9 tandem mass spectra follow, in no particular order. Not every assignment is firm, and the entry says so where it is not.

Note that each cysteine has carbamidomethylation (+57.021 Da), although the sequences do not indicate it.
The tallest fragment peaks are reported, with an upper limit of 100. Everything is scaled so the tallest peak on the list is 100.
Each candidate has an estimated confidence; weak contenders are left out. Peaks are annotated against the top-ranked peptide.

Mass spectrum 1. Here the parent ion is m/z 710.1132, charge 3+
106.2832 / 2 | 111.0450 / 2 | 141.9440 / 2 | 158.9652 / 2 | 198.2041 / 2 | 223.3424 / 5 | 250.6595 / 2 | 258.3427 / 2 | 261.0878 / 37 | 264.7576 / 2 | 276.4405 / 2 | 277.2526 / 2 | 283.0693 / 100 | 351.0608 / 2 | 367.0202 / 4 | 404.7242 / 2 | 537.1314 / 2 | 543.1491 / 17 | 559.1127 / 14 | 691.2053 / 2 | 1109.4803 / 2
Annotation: no ion series assigned
Assignment: no confident match

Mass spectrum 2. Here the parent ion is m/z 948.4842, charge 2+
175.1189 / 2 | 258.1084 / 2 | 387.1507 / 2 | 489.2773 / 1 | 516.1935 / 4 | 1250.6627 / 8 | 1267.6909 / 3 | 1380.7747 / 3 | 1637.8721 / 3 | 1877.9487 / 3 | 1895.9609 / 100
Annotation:
mz,ion
175.1189,y1 +R
258.1084,b3 +EAG
387.1507,b4 +E
1895.9609,prec
Assignment: EAGELYLKLGNM(ox)LTDGR
ID confidence: tentative
Other contenders: none

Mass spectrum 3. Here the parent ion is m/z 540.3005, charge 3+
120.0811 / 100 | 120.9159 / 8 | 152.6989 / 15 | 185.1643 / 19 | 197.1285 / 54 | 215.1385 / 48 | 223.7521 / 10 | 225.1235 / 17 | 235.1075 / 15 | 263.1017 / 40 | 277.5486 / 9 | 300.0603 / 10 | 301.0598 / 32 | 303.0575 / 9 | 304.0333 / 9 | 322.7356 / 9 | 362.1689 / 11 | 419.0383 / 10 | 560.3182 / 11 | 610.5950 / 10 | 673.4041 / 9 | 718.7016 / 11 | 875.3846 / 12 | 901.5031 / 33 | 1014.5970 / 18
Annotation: no ion series assigned
Assignment: none found

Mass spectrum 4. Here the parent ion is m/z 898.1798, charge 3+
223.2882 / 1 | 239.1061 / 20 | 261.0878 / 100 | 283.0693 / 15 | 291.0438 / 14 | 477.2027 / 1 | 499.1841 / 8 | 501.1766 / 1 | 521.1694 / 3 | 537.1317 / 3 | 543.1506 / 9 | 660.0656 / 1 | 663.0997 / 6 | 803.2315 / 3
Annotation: no ion series assigned
Assignment: unidentified

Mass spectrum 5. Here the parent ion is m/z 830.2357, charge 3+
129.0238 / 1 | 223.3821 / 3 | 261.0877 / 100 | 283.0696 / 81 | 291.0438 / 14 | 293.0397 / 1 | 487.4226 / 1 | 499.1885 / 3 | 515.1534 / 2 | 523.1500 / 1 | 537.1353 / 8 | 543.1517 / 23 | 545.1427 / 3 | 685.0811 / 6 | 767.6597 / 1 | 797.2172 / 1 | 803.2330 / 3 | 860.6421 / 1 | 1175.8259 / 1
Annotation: no ion series assigned
Assignment: none found

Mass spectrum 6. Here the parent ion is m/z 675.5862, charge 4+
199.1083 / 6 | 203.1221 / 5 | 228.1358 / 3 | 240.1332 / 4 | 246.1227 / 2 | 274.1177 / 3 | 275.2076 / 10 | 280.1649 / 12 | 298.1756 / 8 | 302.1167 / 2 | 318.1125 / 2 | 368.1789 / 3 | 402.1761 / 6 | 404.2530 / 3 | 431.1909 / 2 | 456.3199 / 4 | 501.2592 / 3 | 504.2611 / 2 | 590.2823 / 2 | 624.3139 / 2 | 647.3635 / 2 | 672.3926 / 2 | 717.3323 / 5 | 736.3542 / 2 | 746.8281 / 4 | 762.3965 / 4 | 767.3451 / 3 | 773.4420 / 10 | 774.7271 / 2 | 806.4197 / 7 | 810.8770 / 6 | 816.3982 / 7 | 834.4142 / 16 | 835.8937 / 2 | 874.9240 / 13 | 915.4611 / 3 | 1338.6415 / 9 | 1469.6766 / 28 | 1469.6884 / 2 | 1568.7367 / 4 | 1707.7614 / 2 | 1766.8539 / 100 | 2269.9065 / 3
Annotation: no ion series assigned
Assignment: unassigned

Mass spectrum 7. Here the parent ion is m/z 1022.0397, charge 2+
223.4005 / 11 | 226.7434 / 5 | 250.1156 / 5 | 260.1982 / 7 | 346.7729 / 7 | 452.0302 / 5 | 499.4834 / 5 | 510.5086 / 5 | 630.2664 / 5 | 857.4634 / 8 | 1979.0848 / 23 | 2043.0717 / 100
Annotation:
mz,ion
260.1982,y2 +IK
857.4634,y9
630.2664,b5
2043.0717,prec
Assignment: M(ox)RPNDKVVVMPSGAVGEIK
ID confidence: tentative
Other contenders: none

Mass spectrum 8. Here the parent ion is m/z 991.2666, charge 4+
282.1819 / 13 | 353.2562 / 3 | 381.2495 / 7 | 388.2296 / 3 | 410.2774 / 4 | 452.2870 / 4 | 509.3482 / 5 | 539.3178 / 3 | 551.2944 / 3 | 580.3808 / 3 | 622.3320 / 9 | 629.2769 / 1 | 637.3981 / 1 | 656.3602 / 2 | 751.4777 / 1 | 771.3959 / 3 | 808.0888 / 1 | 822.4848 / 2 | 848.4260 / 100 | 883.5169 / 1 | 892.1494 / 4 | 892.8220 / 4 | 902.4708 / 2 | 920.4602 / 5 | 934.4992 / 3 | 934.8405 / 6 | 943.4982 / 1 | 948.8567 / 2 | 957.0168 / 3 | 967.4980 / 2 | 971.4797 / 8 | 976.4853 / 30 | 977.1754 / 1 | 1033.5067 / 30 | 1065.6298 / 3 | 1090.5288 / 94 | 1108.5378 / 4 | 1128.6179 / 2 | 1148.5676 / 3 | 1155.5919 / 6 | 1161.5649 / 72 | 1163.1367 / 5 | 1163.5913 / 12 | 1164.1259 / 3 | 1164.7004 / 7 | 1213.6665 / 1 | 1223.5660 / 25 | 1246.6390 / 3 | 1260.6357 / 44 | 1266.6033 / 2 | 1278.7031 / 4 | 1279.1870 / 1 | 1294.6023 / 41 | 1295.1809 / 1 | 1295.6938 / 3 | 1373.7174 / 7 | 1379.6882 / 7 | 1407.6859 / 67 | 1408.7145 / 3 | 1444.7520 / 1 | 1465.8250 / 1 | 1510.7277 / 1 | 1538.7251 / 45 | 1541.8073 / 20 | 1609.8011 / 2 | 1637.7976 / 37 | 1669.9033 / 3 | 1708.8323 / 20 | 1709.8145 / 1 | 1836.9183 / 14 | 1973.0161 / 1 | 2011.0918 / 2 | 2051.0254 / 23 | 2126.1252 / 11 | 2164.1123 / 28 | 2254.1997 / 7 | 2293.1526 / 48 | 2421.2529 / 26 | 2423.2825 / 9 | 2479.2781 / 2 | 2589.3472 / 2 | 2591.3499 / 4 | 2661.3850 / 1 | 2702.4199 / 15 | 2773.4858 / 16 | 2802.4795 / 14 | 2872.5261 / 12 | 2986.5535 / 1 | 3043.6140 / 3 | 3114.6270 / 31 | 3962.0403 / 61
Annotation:
mz,ion
388.2296,y4
551.2944,y5 +Y
622.3320,y6 +A
848.4260,y8 +PE
976.4853,y10 +GA
1033.5067,y11 +G
1090.5288,y12 +G
1161.5649,y13 +A
1260.6357,y14 +V
1373.7174,y15 +I
1444.7520,y16 +A
1541.8073,y17 +P
1669.9033,y18 +K
2011.0918,y21 +VLE
2126.1252,y22 +D
1163.1367,y24++ +AK
629.2769,b6
971.4797,b9 +RSV
1108.5378,b10 +H
1223.5660,b11 +D
1294.6023,b12 +A
1407.6859,b13 +L
1538.7251,b14 +M
1637.7976,b15 +V
1708.8323,b16 +A
1836.9183,b17 +K
2051.0254,b19 +DV
2164.1123,b20 +L
2293.1526,b21 +E
2421.2529,b22 +K
2589.3472,b24 +PA
1295.1809,b24++
2702.4199,b25 +I
934.4992,b26+++ +V
2872.5261,b27 +A
2986.5535,b29 +GG
3043.6140,b30 +G
3114.6270,b31 +A
1266.6033,a12
1379.6882,a13
1510.7277,a14
1609.8011,a15
3962.0403,prec
282.1819,PAI internal
381.2495,PAIV internal
410.2774,KPAI internal
452.2870,PAIVA internal
934.8405,b26+++ iso1
1295.6938,b24++ iso1
Assignment: VVDEADRSVHDALMVAKDVLEKPAIVAGGGAPEAYAAAR
ID confidence: confident
Other contenders: none
Elemental formula: C172H281N49O56S | Backbone bonds with an ion: 27 of 38 | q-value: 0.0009 | Protein match: Archaeal thermosome (thsA, A0A060HVX6) | Protein positions: 387-425 | Order not shown by the fragments: V1-D6, R7-V9, P32-E33, A36-R39

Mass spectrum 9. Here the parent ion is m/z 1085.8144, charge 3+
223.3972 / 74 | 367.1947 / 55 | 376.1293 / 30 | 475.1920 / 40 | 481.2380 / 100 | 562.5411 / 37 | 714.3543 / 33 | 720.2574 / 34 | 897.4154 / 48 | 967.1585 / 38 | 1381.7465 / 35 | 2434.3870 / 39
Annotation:
mz,ion
367.1947,y3 +YGK
481.2380,y4 +N
897.4154,y8
376.1293,b3 +M(ox)NN
475.1920,b4 +V
Assignment: M(ox)NNVDSYMNLILTDAEEFNGADVMANYGK
ID confidence: tentative
Other contenders: none

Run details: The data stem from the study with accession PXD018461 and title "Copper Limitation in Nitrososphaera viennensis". Source organism: Nitrososphaera viennensis EN76. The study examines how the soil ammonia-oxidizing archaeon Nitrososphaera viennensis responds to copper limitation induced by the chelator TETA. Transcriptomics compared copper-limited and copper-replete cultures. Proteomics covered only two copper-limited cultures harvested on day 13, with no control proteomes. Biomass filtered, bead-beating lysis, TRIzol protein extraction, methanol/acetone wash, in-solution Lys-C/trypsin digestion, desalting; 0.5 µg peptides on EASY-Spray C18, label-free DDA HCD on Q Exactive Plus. Protease: trypsin. Acquisition instrument: Q Exactive Plus. Multiply charged fragments may be listed at their singly charged m/z, since the data were charge-deconvoluted.